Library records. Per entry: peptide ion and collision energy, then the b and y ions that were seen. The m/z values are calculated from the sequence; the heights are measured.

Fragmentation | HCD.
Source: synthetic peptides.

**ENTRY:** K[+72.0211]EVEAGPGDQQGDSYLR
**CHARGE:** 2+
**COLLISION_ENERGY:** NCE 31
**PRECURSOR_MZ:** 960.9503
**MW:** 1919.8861
#m/e, Relative, annotation
175.119, 999, y1
288.203, 158, y2
330.166, 599, b2
429.234, 585, b3
451.266, 9, y3
538.298, 403, y4
558.277, 291, b4
606.281, 55, b11^2
618.286, 170, y11^2
629.314, 148, b5
646.797, 48, y12^2
682.315, 103, y13^2
686.336, 133, b6
710.347, 81, y6
796.371, 60, y15^2
838.405, 175, y7
955.437, 65, b9
966.464, 310, y8
1081.491, 51, y9
1083.495, 35, b10
1235.565, 516, y11
1292.587, 474, y12
1363.624, 328, y13
1383.602, 28, b13
1492.666, 233, y14
1591.735, 42, y15
1746.782, 18, b16

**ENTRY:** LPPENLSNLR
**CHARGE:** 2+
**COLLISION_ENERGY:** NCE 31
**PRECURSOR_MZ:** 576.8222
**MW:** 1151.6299
#m/e, Relative, annotation
175.119, 88, y1
211.144, 210, b2
288.203, 18, y2
308.197, 5, b3
358.706, 2, y6^2
402.246, 9, y3
437.239, 3, b4
471.754, 213, y8^2
489.278, 43, y4
520.280, 999, y9^2
551.282, 12, b5
602.362, 34, y5
664.366, 2, b6
716.405, 63, y6
751.398, 12, b7
845.448, 74, y7
865.441, 2, b8
942.500, 806, y8
1039.553, 22, y9

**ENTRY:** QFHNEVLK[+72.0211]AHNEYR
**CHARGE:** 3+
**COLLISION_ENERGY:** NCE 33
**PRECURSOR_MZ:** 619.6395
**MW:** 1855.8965
#m/e, Relative, annotation
175.119, 508, y1
338.182, 596, y2
359.667, 352, y5^2
395.186, 237, y6^2
413.193, 113, b3
467.225, 135, y3
495.244, 231, y7^2
551.786, 184, y8^2
581.268, 629, y4
601.320, 247, y9^2
656.279, 46, b5
665.841, 153, y10^2
718.327, 795, y5
722.863, 380, y11^2
755.347, 65, b6
789.364, 999, y6
791.392, 434, y12^2
868.431, 163, b7
989.480, 578, y7
1102.564, 401, y8
1201.632, 115, y9
1330.675, 77, y10
1444.718, 88, y11

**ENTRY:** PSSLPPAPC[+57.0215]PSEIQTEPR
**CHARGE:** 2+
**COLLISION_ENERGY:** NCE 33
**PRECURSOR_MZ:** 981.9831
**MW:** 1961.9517
#m/e, Relative, annotation
175.119, 409, y1
185.092, 93, b2
272.124, 116, b3
272.172, 106, y2
657.311, 81, y11^2
741.356, 82, y13^2
789.883, 999, y14^2
1056.532, 126, y9
1313.615, 330, y11
1481.705, 201, y13
1578.758, 314, y14

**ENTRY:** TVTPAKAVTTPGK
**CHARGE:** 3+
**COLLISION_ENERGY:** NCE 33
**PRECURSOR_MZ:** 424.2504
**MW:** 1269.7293
#m/e, Relative, annotation
147.113, 386, y1
201.123, 419, b2
204.134, 226, y2
301.187, 999, y3
302.171, 54, b3
399.224, 16, b4
401.245, 50, y8^2
402.235, 156, y4
436.764, 60, y9^2
485.290, 286, y10^2
485.782, 147, b10^2
503.282, 169, y5
535.814, 185, y11^2
602.351, 172, y6
669.393, 90, b7
673.388, 309, y7
801.483, 221, y8
872.520, 157, y9
969.573, 53, y10
970.557, 20, b10

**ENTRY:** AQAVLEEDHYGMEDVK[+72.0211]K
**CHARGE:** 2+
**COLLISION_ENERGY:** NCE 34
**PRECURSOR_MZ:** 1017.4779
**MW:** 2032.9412
#m/e, Relative, annotation
136.074, 89, imm Y
147.113, 194, y1
200.103, 758, b2
271.140, 999, b3
347.229, 619, y2
370.208, 283, b4
446.297, 192, y3
561.324, 133, y4
878.429, 298, y7
917.930, 139, y15^2
993.464, 99, b9
1041.492, 213, y8
1156.527, 108, b10
1178.551, 307, y9
1293.578, 153, y10
1422.621, 133, y11
1551.663, 283, y12
1588.658, 231, b14
1664.747, 301, y13

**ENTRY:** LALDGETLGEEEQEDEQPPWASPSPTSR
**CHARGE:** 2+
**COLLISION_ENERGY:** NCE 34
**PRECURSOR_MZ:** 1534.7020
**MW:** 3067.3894
#m/e, Relative, annotation
644.336, 378, y6
731.368, 414, y7
802.405, 218, y8
1085.537, 117, y10
1182.590, 999, y11

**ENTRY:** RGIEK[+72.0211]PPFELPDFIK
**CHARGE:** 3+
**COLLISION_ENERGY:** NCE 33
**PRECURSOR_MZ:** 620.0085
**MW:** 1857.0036
#m/e, Relative, annotation
147.113, 102, y1
260.197, 60, y2
310.176, 39, y5^2
327.214, 60, b3
328.690, 287, b5^2
377.216, 609, b6^2
407.265, 96, y3
425.743, 196, b7^2
456.257, 476, b4
499.277, 19, b8^2
522.292, 21, y4
553.300, 60, y9^2
601.826, 221, y10^2
619.345, 494, y5
620.340, 383, b10^2
656.373, 999, b5
732.429, 169, y6
753.425, 37, b6
861.472, 266, y7
997.547, 33, b8
1008.540, 160, y8
1105.593, 273, y9
1126.589, 117, b9
1202.646, 92, y10

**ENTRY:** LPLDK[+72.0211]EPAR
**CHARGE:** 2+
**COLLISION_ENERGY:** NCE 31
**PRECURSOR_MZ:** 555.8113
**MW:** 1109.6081
#m/e, Relative, annotation
175.119, 88, y1
211.144, 274, b2
246.156, 11, y2
324.228, 14, b3
343.209, 142, y3
394.201, 21, y6^2
433.237, 4, b7^2
439.255, 26, b4
450.743, 33, y7^2
472.251, 61, y4
499.269, 999, y8^2
639.371, 21, b5
672.367, 172, y5
768.414, 15, b6
787.394, 386, y6
865.467, 1, b7
900.479, 281, y7
997.531, 106, y8

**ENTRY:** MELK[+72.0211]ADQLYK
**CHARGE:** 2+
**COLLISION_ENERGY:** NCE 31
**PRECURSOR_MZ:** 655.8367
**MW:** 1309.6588
#m/e, Relative, annotation
147.113, 614, y1
261.090, 999, b2
310.176, 401, y2
323.167, 54, b5^2
374.174, 98, b3
423.260, 147, y3
469.253, 93, y7^2
501.252, 48, b8^2
525.795, 117, y8^2
551.319, 98, y4
574.291, 85, b4
582.784, 22, b9^2
666.346, 257, y5
737.383, 944, y6
760.355, 18, b6
937.499, 529, y7
1050.583, 554, y8
1179.626, 85, y9

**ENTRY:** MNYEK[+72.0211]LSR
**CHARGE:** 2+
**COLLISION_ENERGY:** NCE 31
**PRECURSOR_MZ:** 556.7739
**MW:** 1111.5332
#m/e, Relative, annotation
175.119, 427, y1
246.091, 618, b2
262.151, 435, y2
352.701, 5, y5^2
375.235, 313, y3
409.154, 126, b3
434.232, 99, y6^2
469.718, 22, b7^2
491.254, 28, y7^2
575.351, 755, y4
704.394, 816, y5
738.313, 19, b5
867.457, 999, y6
981.500, 499, y7

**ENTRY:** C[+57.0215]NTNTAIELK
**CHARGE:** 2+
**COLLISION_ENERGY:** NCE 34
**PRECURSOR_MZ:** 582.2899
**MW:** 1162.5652
#m/e, Relative, annotation
147.113, 783, y1
260.197, 999, y2
275.081, 704, b2
376.129, 268, b3
389.239, 566, y3
490.171, 37, b4
502.324, 450, y4
573.361, 496, y5
591.219, 49, b5
662.256, 49, b6
674.408, 540, y6
788.451, 479, y7
889.499, 915, y8
1003.542, 230, y9

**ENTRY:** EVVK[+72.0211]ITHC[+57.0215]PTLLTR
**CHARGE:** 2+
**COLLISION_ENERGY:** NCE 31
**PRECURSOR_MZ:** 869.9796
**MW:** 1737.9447
#m/e, Relative, annotation
175.119, 665, y1
229.118, 837, b2
276.167, 125, y2
328.187, 156, b3
389.251, 221, y3
430.737, 65, y7^2
502.335, 30, y4
520.266, 122, b8^2
528.303, 485, b4
549.790, 73, y9^2
675.858, 108, b11^2
700.435, 828, y6
742.435, 20, b6
879.493, 154, b7
1039.524, 999, b8

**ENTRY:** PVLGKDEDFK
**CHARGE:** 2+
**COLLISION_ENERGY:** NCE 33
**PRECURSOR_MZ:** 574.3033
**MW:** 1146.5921
#m/e, Relative, annotation
147.113, 926, y1
197.128, 803, b2
294.181, 643, y2
310.213, 75, b3
391.190, 43, y6^2
409.208, 74, y3
419.701, 50, y7^2
476.243, 447, y8^2
525.777, 61, y9^2
538.251, 124, y4
653.278, 165, y5
781.373, 121, y6
838.394, 546, y7
854.425, 178, b8
951.478, 999, y8
1001.494, 238, b9
1050.547, 187, y9